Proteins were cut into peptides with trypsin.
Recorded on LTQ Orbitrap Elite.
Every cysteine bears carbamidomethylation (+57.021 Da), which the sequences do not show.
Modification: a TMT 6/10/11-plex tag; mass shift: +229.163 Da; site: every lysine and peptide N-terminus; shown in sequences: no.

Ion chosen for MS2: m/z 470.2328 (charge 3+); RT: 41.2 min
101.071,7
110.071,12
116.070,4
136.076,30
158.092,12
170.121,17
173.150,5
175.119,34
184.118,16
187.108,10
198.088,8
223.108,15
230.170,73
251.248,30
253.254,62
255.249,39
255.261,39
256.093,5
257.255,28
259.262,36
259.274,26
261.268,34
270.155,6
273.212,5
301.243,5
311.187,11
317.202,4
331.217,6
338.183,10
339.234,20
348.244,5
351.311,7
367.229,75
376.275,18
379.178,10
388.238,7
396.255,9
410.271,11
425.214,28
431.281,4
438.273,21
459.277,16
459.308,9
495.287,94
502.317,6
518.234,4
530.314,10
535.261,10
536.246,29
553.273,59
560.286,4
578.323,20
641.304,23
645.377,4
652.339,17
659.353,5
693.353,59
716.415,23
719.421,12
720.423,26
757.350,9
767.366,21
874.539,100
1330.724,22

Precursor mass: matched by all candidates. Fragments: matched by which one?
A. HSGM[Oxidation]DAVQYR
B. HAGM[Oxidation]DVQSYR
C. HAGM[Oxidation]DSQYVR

The answer is B. b and y ions matched to peaks: 4 for A, 11 for B and 9 for C.

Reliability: near certain, 99%
Fragment ions:
495.287 → b3
367.229 → b1
230.170 → cleaved tag
553.273 → y4
693.353 → b5-64
175.119 → y1
136.076 → Y immonium
536.246 → y4-17
425.214 → y3
767.366 → y6
339.234 → a1
578.323 → b4-64
652.339 → y5
184.118 → b1^2+
158.092 → y1-17
110.071 → H immonium
410.271 → a2
338.183 → y2
379.178 → b5^2+
535.261 → y4-18
757.350 → b5
101.071 → Q immonium